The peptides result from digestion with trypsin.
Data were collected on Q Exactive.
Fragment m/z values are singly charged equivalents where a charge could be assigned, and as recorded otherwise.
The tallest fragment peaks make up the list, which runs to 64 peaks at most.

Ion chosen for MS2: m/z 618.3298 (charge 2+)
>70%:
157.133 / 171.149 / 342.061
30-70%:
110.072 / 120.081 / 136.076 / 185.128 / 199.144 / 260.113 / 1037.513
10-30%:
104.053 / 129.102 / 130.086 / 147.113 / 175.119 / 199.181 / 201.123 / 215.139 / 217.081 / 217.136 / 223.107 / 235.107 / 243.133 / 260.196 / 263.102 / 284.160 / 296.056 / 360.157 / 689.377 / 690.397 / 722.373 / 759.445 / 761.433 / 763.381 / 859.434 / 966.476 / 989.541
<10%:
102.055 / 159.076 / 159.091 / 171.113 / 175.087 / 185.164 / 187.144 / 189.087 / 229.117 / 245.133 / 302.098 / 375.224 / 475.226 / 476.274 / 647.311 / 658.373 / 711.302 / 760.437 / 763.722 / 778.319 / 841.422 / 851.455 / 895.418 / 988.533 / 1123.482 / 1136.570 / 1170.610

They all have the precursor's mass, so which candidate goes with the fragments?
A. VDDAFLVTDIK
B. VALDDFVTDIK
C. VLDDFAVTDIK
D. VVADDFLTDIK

Select D (VVADDFLTDIK).

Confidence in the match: confident, 99%
Annotated peaks: 171.15: a2 | 1037.51: y9 | 120.08: immonium F | 199.14: b2 | 147.11: y1 | 129.10: y1-H2O | 260.20: y2 | 966.48: y8 | 130.09: y1-NH3 | 476.27: y4 | 851.46: y7 | 475.23: y8-NH3++ | 375.22: y3 | 302.10: int ADD